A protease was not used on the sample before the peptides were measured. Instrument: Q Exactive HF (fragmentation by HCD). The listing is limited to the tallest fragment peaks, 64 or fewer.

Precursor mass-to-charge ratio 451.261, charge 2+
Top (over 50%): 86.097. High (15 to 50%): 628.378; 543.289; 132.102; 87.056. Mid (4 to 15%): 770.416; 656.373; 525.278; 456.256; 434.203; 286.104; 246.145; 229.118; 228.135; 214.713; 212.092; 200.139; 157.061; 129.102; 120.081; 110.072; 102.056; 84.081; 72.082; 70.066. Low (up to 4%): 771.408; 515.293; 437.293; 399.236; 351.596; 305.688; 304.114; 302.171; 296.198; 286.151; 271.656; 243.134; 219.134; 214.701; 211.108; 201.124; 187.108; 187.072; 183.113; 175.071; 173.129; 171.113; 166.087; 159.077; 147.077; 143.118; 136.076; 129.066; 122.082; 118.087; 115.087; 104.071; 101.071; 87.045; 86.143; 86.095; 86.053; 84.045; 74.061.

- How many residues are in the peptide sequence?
  Residue count: 8.

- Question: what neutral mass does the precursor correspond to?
  900.507 Da = 2 × (m/z − 1.00728).

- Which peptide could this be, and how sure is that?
  * REIGSINL | 99%

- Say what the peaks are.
    86.097 imm(L/I)
  543.289 b5
  132.102 y1
  628.378 a6
  87.056 imm(N)
  656.373 b6
  229.118 y2-NH3
  246.145 y2
  525.278 b5-H2O
  770.416 b7
  102.056 imm(E)
  456.256 b4
  228.135 y2-H2O
  143.118 int. IG-CO
  201.124 int. SI
  84.045 imm(E-H2O)
  183.113 int. SI-H2O
  515.293 a5
  173.129 int. SI-CO
  171.113 int. IG
  286.151 b2
  399.236 b3
  243.134 int. EI